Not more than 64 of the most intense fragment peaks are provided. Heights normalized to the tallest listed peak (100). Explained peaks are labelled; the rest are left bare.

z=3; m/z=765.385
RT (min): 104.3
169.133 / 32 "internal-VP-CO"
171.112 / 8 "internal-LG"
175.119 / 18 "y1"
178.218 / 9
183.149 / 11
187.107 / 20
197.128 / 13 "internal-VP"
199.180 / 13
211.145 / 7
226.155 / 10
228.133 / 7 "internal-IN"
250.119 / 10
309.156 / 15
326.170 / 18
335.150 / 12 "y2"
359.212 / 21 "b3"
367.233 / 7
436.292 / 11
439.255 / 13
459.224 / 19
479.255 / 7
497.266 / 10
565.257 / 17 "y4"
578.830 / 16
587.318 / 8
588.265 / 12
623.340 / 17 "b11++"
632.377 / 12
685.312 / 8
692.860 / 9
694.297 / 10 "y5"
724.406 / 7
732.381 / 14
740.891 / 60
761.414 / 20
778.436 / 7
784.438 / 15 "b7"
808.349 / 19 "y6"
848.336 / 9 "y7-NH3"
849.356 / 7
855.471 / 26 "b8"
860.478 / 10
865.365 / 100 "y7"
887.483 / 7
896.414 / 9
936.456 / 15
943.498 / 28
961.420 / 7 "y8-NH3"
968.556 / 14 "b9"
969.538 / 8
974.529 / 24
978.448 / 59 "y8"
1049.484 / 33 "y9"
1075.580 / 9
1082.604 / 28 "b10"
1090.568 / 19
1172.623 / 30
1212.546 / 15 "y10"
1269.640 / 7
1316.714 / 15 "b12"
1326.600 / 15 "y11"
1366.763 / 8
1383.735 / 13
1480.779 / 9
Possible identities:
1. KMVPTINAINYALGNEMVC[+57.0215]R: 99%
Mods: carbamidomethylation on C19; Matched intensity: 48%; Cleavages seen: 13 of 19; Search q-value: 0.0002; Protein: RPE-retinal G protein-coupled receptor (RGR, P47804); Species: Homo sapiens; Residues the ladder does not order: K1-V3, P4-N7, M17-V18

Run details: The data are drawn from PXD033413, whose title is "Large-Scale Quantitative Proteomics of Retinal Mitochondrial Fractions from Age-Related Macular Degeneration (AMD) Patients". The origin of the sample is Homo sapiens. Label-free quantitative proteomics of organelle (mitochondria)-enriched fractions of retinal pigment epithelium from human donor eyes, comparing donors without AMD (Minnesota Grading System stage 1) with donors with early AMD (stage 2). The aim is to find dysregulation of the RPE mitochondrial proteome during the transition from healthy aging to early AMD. The sample: material: retinal pigment epithelium, organelle-enriched fraction; clinical group: no AMD (Minnesota Grading System stage 1). Digestion of the proteins employed trypsin. Run on Orbitrap Fusion Lumos.